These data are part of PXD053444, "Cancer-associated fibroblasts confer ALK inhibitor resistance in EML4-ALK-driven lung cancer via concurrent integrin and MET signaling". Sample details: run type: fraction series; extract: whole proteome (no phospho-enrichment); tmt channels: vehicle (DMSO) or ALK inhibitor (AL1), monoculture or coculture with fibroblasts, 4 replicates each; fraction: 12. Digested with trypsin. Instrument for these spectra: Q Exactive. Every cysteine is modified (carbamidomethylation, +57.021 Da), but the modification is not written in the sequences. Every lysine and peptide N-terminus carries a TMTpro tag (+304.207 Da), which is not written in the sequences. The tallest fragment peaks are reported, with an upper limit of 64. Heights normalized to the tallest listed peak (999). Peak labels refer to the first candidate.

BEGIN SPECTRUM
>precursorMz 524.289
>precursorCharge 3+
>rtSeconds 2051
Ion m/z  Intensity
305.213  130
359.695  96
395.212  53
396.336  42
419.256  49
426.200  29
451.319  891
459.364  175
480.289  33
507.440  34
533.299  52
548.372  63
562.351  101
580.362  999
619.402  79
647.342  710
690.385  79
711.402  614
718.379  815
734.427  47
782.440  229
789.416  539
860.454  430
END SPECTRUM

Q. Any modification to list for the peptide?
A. No modification to report.

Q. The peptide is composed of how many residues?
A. 10 amino acid residues.

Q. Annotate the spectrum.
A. cleaved tag = 305.213, b1+ = 419.256, y1+ = 451.319, b2+ = 533.299, y2-H2O+ = 562.351, y2+ = 580.362, b4+ = 647.342, a5+ = 690.385, y3+ = 711.402, b5+ = 718.379, y4+ = 782.440, b6+ = 789.416, b7+ = 860.454

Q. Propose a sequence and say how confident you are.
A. NNGGAAAMEK, probability 0.99